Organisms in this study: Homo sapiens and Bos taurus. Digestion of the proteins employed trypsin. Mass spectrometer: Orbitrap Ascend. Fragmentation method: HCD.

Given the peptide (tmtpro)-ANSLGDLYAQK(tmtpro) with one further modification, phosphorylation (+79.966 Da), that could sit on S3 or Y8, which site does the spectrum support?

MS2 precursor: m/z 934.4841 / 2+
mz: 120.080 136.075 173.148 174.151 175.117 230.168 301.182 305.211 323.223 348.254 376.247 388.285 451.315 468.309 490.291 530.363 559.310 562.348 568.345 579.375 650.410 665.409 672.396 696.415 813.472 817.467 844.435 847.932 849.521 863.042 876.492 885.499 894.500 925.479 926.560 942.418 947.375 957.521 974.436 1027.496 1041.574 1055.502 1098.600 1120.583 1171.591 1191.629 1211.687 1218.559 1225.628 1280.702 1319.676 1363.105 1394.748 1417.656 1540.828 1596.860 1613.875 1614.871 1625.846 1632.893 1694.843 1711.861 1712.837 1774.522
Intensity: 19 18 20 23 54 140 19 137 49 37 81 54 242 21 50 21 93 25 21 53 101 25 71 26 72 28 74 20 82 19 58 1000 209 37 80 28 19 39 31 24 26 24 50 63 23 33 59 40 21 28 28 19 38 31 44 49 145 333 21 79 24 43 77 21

The ion evidence from y4+ at 813.472, y5+ at 926.560 and y8+ at 1211.687 matches a modified S3 and not a modification on Y8. The residue carrying it is S3: (tmtpro)-ANS(ph)LGDLYAQK(tmtpro).

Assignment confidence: 99%
Identified fragments: imm Y = 136.075, whole tag = 305.211, a1+ = 348.254, b1+ = 376.247, y1+ = 451.315, b2+ = 490.291, b3-H3PO4+ = 559.310, y2-NH3+ = 562.348, y2+ = 579.375, y3+ = 650.410, b4-H3PO4+ = 672.396, y4+ = 813.472, b6-H3PO4+ = 844.435, precursor-H3PO4++ = 885.499, precursor-H2O++ = 925.479, y5+ = 926.560, b6+ = 942.418, b7-H3PO4+ = 957.521, y6+ = 1041.574, b7+ = 1055.502, y7+ = 1098.600, b8-H3PO4+ = 1120.583, b9-H3PO4+ = 1191.629, y8+ = 1211.687, b8+ = 1218.559, y9-H3PO4+ = 1280.702, b10-H3PO4+ = 1319.676, y10-H3PO4+ = 1394.748, b10+ = 1417.656